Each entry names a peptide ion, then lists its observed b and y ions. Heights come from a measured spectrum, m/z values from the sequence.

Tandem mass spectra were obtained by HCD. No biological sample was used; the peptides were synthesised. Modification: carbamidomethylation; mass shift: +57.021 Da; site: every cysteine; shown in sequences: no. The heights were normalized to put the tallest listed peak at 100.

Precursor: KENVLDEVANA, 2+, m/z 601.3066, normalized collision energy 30
'204.098': 70 <y2>; '258.145': 4 <b2>; '275.135': 21 <y3>; '292.674': 1 <b5 2+>; '350.187': 4 <b6 2+>; '372.188': 6 <b3>; '374.203': 3 <y4>; '414.709': 16 <b7 2+>; '464.243': 10 <b8 2+>; '471.256': 25 <b4>
'499.761': 5 <b9 2+>; '556.783': 1 <b10 2+>; '584.340': 32 <b5>; '699.367': 28 <b6>; '731.357': 1 <y7>; '828.410': 100 <b7>; '927.478': 61 <b8>; '998.515': 46 <b9>; '1112.558': 2 <b10>

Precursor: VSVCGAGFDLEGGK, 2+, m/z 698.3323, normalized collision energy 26
'147.113': 7 <y1>; '187.108': 26 <b2>; '204.134': 8 <y2>; '261.156': 25 <y3>; '390.198': 13 <y4>; '446.207': 9 <b4>; '503.282': 10 <y5>; '555.748': 62 <y11 2+>; '605.282': 57 <y12 2+>; '618.309': 8 <y6>
'648.798': 14 <y13 2+>; '765.378': 11 <y7>; '822.399': 57 <y8>; '893.436': 32 <y9>; '950.458': 100 <y10>; '1110.488': 88 <y11>; '1209.557': 21 <y12>; '1296.589': 8 <y13>

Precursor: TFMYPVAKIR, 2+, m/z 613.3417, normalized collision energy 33
'175.119': 6 <y1>; '249.123': 66 <b2>; '288.203': 1 <y2>; '342.232': 20 <y6 2+>; '380.164': 22 <b3>; '416.298': 2 <y3>; '423.763': 11 <y7 2+>; '487.335': 6 <y4>; '489.284': 3 <y8 2+>; '543.227': 1 <b4>
'562.818': 3 <y9 2+>; '586.404': 6 <y5>; '683.456': 100 <y6>; '846.520': 29 <y7>; '977.560': 35 <y8>

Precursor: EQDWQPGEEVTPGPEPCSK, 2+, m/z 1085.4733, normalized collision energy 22
'491.228': 10 <y4>; '559.215': 7 <b4>; '687.273': 33 <b5>; '742.340': 7 <y14 2+>; '806.370': 7 <y15 2+>; '871.398': 39 <y8>; '899.409': 3 <y16 2+>; '972.445': 14 <y9>; '1099.433': 3 <b9>; '1198.501': 3 <b10>
'1200.557': 4 <y11>; '1299.549': 13 <b11>; '1483.673': 100 <y14>; '1611.732': 4 <y15>

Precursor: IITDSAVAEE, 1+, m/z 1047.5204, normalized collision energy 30
'148.060': 3 <y1>; '227.175': 41 <b2>; '277.103': 11 <y2>; '328.223': 19 <b3>; '348.140': 16 <y3>; '443.250': 28 <b4>; '447.209': 12 <y4>; '518.246': 4 <y5>; '530.282': 24 <b5>; '601.319': 100 <b6>
'605.278': 4 <y6>; '700.388': 38 <b7>; '771.425': 14 <b8>; '900.467': 4 <b9>

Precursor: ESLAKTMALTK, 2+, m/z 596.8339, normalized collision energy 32
'147.113': 72 <y1>; '217.082': 41 <b2>; '248.160': 100 <y2>; '330.166': 31 <b3>; '361.245': 19 <y3>; '396.736': 15 <y7 2+>; '401.203': 12 <b4>; '416.715': 2 <b8 2+>; '432.282': 16 <y4>; '488.797': 43 <y9 2+>
'529.298': 6 <b5>; '532.313': 53 <y10 2+>; '563.322': 25 <y5>; '630.346': 9 <b6>; '664.370': 95 <y6>; '761.386': 5 <b7>; '792.465': 75 <y7>; '832.423': 18 <b8>; '863.502': 83 <y8>; '945.507': 13 <b9>
'976.586': 18 <y9>; '1046.555': 6 <b10>; '1063.618': 3 <y10>

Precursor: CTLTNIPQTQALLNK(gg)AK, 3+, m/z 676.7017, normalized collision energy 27
'147.113': 14 <y1>; '218.150': 4 <y2>; '262.086': 16 <b2>; '375.170': 8 <b3>; '400.753': 3 <y6 2+>; '460.288': 7 <y3>; '476.217': 8 <b4>; '500.301': 3 <y8 2+>; '550.825': 5 <y9 2+>; '574.331': 26 <y4>
'590.260': 13 <b5>; '663.380': 100 <y11 2+>; '687.415': 37 <y5>; '703.344': 55 <b6>; '719.922': 8 <y12 2+>; '800.499': 40 <y6>; '827.468': 10 <y14 2+>; '871.536': 44 <y7>; '928.456': 6 <b8>; '999.595': 18 <y8>
'1100.642': 28 <y9>; '1228.599': 9 <b11>; '1325.754': 23 <y11>

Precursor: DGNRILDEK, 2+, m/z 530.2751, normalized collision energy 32
'147.113': 42 <y1>; '173.056': 2 <b2>; '276.155': 100 <y2>; '391.182': 13 <y3>; '392.701': 2 <b7 2+>; '443.200': 12 <b4>; '472.762': 53 <y8 2+>; '504.266': 5 <y4>; '556.284': 8 <b5>; '617.350': 2 <y5>
'669.368': 36 <b6>; '784.395': 98 <b7>; '913.437': 19 <b8>

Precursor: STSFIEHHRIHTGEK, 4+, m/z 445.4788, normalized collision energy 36
'147.113': 89 <y1>; '189.087': 73 <b2>; '276.155': 7 <y2>; '333.177': 56 <y3>; '372.200': 17 <y9 3+>; '415.215': 8 <y10 3+>; '420.738': 9 <y7 2+>; '434.225': 82 <y4>; '452.909': 15 <y11 3+>; '489.267': 70 <y8 2+>
'501.932': 9 <y12 3+>; '557.797': 100 <y9 2+>; '571.283': 28 <y5>; '604.812': 29 <b10 2+>; '622.318': 81 <y10 2+>; '673.342': 31 <b11 2+>; '678.860': 97 <y11 2+>; '684.367': 29 <y6>; '752.394': 26 <y12 2+>; '840.469': 37 <y7>
'977.528': 69 <y8>; '1114.586': 15 <y9>

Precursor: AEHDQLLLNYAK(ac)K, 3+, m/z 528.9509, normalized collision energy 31
'147.113': 4 <y1>; '276.163': 2 <y4 2+>; '291.119': 2 <b5 2+>; '317.218': 27 <y2>; '333.184': 2 <y5 2+>; '338.146': 3 <b3>; '347.661': 7 <b6 2+>; '388.255': 30 <y3>; '389.727': 3 <y6 2+>; '404.203': 4 <b7 2+>
'453.173': 7 <b4>; '551.319': 37 <y4>; '581.231': 35 <b5>; '665.362': 69 <y5>; '694.315': 100 <b6>; '778.446': 46 <y6>; '807.400': 54 <b7>; '891.530': 6 <y7>; '920.484': 8 <b8>; '1034.526': 4 <b9>